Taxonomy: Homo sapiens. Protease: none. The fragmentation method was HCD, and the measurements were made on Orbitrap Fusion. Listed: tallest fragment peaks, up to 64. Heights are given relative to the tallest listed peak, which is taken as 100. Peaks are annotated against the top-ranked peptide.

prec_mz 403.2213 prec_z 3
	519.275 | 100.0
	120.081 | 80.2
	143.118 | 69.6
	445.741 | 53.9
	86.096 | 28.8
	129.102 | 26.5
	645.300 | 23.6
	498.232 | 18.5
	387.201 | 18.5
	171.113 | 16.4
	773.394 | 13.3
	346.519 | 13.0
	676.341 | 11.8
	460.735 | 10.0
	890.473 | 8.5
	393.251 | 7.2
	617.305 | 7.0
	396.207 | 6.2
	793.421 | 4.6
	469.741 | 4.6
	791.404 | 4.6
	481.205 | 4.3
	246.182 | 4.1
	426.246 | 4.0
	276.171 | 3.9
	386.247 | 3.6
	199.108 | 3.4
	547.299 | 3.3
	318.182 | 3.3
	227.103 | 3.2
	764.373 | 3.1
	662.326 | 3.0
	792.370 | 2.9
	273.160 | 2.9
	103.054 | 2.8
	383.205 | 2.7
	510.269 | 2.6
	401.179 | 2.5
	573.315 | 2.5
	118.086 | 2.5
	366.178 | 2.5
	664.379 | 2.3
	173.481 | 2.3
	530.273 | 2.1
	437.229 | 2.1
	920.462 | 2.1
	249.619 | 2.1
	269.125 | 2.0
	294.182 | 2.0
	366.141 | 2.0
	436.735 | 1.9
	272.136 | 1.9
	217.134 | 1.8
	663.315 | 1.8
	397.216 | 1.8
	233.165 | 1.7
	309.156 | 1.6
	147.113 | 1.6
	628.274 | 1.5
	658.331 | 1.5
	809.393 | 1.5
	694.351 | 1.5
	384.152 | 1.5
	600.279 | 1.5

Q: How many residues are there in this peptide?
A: 10 amino acid residues.

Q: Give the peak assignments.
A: 118.086: y(1) | 246.182: y(2) | 393.251: y(3) | 664.379: y(5) | 793.421: y(6) | 397.216: y(6)^2 | 890.473: y(7) | 445.741: y(7)^2 | 519.275: y(8)^2 | 346.519: y(8)^3 | 171.113: b(2) | 318.182: b(3) | 436.735: y(7)-H2O^2 | 437.229: y(7)-NH3^2 | 510.269: y(8)-H2O^2 | 143.118: a(2) | 199.108: int PE-CO | 227.103: int PE | 272.136: int RD | 276.171: int FK | 383.205: int PER | 401.179: int ERD | 498.232: int PERD | 530.273: int FPER | 547.299: int RDFK | 645.300: int PERDF | 773.394: int PERDFK | 86.096: imm(L/I) | 120.081: imm(F)

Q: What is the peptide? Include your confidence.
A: GLFPERDFKV (very high)